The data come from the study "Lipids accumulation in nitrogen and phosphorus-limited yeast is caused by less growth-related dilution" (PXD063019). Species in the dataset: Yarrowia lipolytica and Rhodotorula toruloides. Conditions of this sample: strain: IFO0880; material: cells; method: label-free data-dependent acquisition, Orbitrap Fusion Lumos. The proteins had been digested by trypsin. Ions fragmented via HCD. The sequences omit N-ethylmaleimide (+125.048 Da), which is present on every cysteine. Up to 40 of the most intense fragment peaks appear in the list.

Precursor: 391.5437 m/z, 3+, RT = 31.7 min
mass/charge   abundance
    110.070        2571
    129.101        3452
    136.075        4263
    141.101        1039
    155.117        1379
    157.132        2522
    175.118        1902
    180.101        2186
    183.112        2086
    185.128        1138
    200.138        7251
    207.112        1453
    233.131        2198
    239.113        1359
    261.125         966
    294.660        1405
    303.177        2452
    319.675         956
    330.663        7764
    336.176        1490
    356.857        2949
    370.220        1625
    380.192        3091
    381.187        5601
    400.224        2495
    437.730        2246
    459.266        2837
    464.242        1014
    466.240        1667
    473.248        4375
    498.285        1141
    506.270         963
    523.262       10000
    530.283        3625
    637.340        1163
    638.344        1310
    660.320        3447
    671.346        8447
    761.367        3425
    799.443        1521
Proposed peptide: NLALTHGYGAR (confidence 0.65); NIALTHGYGAR (confidence 0.35)
The sequence fits with Ile and with Leu.
Precursor neutral mass: 1171.609 Da
Peak annotations, assuming the first:
  110.070 immonium H
  136.075 immonium Y
  157.132 int(LA-28)
  175.118 y1
  185.128 int(LA)
  200.138 a2
  239.113 int(TH)
  303.177 y3
  330.663 y6^2
  381.187 y7^2
  437.730 y8^2
  466.240 y4
  473.248 y9^2
  523.262 y5
  660.320 y6
  761.367 y7